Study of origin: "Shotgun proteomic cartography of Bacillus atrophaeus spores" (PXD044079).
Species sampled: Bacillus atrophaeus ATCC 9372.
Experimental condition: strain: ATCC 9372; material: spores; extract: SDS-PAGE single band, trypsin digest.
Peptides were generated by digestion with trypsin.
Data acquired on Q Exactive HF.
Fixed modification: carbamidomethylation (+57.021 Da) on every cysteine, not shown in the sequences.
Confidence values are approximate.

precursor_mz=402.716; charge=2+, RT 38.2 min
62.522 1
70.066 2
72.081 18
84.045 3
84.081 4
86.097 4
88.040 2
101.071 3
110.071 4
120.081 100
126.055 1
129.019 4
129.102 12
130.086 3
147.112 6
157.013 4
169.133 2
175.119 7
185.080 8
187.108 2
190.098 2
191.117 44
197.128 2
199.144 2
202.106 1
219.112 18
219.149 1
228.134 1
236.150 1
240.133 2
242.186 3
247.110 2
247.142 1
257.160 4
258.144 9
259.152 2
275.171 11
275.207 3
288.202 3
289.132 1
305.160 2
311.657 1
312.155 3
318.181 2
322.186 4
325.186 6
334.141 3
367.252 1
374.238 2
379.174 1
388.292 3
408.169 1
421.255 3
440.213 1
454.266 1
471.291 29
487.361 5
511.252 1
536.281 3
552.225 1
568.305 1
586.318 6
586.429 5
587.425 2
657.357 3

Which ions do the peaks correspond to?
| m/z | ion |
|---|---|
| 147.11 | y1 +K |
| 275.17 | y2 +Q |
| 374.24 | y3 +V |
| 471.29 | y4 +P |
| 236.15 | y4++ |
| 586.32 | y5 +D |
| 657.36 | y6 +A |
| 219.11 | b2 +FA |
| 334.14 | b3 +D |
| 129.10 | y1-H2O |
| 130.09 | y1-NH3 |
| 257.16 | y2-H2O |
| 258.14 | y2-NH3 |
| 454.27 | y4-NH3 |
| 568.31 | y5-H2O |
| 191.12 | a2 |
| 169.13 | internal PV-CO |
| 197.13 | internal PV |
| 228.13 | internal VQ |
| 312.16 | internal DPV |
| 325.19 | internal PVQ |
| 440.21 | internal DPVQ |
| 70.07 | immonium P |
| 72.08 | immonium V |
| 84.05 | immonium Q-NH3 |
| 84.08 | immonium K-NH3 |
| 88.04 | immonium D |
| 101.07 | immonium Q |
| 120.08 | immonium F |

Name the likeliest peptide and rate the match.
FADPVQK
Reliability: 99%
Other candidates: none found

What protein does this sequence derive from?
Glucose-1-dehydrogenase (BATR1942_20675, A0ABM5M4J9), residues 200 to 206.